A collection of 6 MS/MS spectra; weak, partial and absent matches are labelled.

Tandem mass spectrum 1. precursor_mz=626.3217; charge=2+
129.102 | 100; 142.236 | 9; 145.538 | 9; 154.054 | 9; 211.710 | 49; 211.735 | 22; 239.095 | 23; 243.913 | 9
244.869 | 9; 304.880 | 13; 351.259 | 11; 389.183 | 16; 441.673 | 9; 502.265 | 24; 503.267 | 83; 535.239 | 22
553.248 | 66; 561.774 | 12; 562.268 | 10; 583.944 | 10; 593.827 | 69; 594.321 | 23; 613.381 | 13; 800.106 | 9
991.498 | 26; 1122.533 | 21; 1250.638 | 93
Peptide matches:
1. KMENAM[+15.9949]GLGRK selected as M+1 (prob. 0.80)
2. something else (prob. 0.20)
Fragment ions:
129.10 y1-H2O
389.18 b3
561.77 y10++
613.38 y6-CH4SO
991.50 y9
1122.53 y10
1250.64 precursor

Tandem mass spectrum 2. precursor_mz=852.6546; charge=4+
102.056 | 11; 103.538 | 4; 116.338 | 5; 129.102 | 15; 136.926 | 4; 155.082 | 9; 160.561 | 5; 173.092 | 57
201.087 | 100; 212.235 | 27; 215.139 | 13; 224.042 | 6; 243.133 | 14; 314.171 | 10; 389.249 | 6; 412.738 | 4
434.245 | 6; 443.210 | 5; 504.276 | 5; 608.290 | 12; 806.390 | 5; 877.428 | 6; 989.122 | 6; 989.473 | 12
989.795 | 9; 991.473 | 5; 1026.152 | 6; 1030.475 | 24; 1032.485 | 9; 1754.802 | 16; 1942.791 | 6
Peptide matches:
1. AEIENNLEREEVVQGQ[+0.9840]TTAHQPQEGDDNKK (prob. 0.20)
2. AEIENNLEREEVVQGQTTAHQ[+0.9840]PQEGDDNKK (prob. 0.20)
3. AEIENN[+0.9840]LEREEVVQGQTTAHQPQEGDDNKK (prob. 0.15)
4. AEIENNLEREEVVQ[+0.9840]GQTTAHQPQEGDDNKK (prob. 0.15)
5. something else (prob. 0.30)
Positional isomers that this scan does not fully resolve.
Fragment ions for the first candidate:
102.06 immonium E
129.10 y1-H2O
173.09 a2
201.09 b2
215.14 int EI-CO
243.13 int EI
314.17 b3
389.25 y3
443.21 b4
504.28 y4
989.12 y26+++
991.47 y18++
1030.48 y9
1032.49 y19-NH3++
1754.80 y16

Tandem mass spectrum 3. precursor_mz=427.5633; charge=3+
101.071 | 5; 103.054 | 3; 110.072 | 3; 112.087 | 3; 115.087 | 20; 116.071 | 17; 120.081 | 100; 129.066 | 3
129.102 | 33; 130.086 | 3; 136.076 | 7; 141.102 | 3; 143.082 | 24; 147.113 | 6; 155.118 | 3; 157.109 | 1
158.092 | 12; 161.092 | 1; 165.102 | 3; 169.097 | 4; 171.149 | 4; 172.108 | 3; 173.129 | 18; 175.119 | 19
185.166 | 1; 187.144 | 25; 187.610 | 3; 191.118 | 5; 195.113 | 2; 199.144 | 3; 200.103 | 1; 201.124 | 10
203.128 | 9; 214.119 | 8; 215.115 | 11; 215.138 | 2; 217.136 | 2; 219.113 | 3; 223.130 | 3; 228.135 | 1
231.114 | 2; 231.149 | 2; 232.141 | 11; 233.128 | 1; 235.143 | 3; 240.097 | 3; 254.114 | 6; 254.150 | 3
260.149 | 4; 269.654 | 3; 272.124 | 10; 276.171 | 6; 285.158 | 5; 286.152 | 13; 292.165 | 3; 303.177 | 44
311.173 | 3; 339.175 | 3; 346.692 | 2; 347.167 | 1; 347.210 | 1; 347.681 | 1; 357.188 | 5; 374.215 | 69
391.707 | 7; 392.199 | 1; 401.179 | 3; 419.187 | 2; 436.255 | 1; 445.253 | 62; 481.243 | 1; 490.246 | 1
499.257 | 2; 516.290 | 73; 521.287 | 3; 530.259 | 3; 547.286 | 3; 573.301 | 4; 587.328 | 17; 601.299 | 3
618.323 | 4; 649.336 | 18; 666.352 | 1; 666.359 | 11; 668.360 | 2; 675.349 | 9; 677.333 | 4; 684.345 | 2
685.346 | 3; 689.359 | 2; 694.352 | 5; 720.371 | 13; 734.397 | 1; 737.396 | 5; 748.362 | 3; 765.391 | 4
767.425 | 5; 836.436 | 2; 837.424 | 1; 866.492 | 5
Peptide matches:
1. FKE[+14.0157]QFAAAAAGR (prob. 0.85)
2. something else (prob. 0.15)
Monoisotopic mass: 1279.6673 Da
Precursor mass error: +0.6 ppm
Intensity explained: 67%
Bonds covered: 9 of 11
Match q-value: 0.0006
Organism: Bacillus subtilis
Fragment ions:
101.07 immonium Q
112.09 immonium R-NH3
115.09 int AA-CO
120.08 immonium F
129.07 int AG
143.08 int AA
157.11 y1-H2O
158.09 y1-NH3
175.12 y1
187.61 y4++
191.12 int FA-CO
200.10 int AAG
214.12 int AAA
215.12 y2-NH3
219.11 int FA
223.13 y5++
232.14 y2
254.11 int E[+14.0157]Q-H2O
272.12 int E[+14.0157]Q
276.17 b2
285.16 int AAAA
286.15 y3-NH3
303.18 y3
347.68 b5++
357.19 y4-NH3
374.22 y4
445.25 y5
481.24 b9-NH3++
499.26 y6-NH3
516.29 y6
530.26 b4-NH3
547.29 b4
587.33 y7
666.36 a5
677.33 b5-NH3
694.35 b5
734.40 y8
737.40 a6
748.36 b6-NH3
765.39 b6
836.44 b7

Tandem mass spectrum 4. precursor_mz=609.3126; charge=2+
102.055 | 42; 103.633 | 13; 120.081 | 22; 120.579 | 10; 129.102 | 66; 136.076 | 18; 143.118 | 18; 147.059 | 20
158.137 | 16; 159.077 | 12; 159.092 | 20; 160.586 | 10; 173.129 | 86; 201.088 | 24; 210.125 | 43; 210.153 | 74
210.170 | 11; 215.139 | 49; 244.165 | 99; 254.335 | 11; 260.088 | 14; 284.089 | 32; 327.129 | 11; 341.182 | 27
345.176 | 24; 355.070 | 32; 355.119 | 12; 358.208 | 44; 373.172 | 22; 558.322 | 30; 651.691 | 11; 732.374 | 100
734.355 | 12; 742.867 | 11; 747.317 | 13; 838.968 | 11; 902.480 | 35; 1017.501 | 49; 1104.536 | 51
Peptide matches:
1. LSN[+0.9840]GIC[+71.0371]SLNPK (prob. 0.90)
Organism: Bacillus subtilis
Fragment ions:
129.10 y1-H2O
173.13 a2
244.17 y2
260.09 int SN[+0.9840]G
341.18 y3-NH3
345.18 a4
358.21 y3
373.17 b4
558.32 y5
732.37 y6
902.48 y8
1017.50 y9
1104.54 y10

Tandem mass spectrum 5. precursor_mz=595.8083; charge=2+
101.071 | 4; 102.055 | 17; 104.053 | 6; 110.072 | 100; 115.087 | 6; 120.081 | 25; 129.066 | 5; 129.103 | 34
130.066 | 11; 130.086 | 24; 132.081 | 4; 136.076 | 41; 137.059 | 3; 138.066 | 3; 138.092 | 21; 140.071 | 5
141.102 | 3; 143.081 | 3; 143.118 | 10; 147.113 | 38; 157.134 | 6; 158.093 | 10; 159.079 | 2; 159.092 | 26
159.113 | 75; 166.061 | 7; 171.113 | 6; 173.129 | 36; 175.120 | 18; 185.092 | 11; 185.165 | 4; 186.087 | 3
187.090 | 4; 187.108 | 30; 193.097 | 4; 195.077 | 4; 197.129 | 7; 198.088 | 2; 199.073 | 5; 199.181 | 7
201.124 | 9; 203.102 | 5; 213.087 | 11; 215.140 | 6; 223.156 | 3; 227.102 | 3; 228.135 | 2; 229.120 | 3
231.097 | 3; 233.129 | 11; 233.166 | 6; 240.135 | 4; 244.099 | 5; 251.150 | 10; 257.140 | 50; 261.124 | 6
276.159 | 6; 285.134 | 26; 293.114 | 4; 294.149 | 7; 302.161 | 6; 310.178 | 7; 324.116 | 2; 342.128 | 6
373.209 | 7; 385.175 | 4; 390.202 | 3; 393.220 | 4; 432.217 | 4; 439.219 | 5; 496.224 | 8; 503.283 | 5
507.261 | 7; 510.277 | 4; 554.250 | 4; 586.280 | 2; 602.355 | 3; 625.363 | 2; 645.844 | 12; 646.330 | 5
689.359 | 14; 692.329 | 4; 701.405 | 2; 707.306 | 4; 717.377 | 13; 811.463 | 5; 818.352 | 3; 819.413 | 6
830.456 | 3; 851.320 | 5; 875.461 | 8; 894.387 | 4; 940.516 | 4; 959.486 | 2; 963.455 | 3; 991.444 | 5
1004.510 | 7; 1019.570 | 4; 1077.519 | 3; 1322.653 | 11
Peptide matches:
1. ETEIDVLNEK selected as M+1 (prob. 0.90)
Monoisotopic mass: 1188.5874 Da
Intensity explained: 17%
Bonds covered: 8 of 9
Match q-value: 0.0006
Organism: Bacillus subtilis
Fragment ions:
102.06 a1
129.10 y1-H2O
130.09 y1-NH3
147.11 y1
203.10 a2
213.09 b2-H2O
231.10 b2
276.16 y2
342.13 b3-H2O
390.20 y3
503.28 y4
602.36 y5
717.38 y6
830.46 y7
959.49 y8

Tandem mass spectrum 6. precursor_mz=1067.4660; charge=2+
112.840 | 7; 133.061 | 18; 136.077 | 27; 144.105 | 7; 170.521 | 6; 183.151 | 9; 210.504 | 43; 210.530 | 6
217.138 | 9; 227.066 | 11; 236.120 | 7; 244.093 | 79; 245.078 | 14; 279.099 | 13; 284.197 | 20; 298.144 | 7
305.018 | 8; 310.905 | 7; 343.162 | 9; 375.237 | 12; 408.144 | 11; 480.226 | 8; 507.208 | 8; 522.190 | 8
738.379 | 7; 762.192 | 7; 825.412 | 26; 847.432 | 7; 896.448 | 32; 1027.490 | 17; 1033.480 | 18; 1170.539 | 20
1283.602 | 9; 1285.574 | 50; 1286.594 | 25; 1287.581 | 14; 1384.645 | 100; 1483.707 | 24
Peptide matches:
1. DQYDEVVDE[+14.0157]MASYAESLR (prob. 0.90)
Monoisotopic mass: 2132.9208 Da
Precursor mass error: -1.6 ppm
Intensity explained: 62%
Bonds covered: 10 of 17
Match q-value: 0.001
Organism: Bacillus subtilis
Fragment ions:
136.08 immonium Y
227.07 b2-NH3
244.09 b2
245.08 int DE
279.10 int YD
375.24 y3
507.21 int YDEV
738.38 y6
825.41 y7
896.45 y8
1027.49 y9
1170.54 y10
1285.57 y11
1384.65 y12
1483.71 y13

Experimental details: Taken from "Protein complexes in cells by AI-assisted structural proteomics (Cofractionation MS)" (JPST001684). Source species: Bacillus subtilis subsp. subtilis str. 168. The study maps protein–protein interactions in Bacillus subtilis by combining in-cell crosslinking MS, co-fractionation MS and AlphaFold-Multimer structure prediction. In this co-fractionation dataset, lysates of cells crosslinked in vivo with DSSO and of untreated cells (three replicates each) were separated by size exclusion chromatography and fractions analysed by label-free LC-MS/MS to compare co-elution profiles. Cleaved with trypsin. Instrument used: Q Exactive.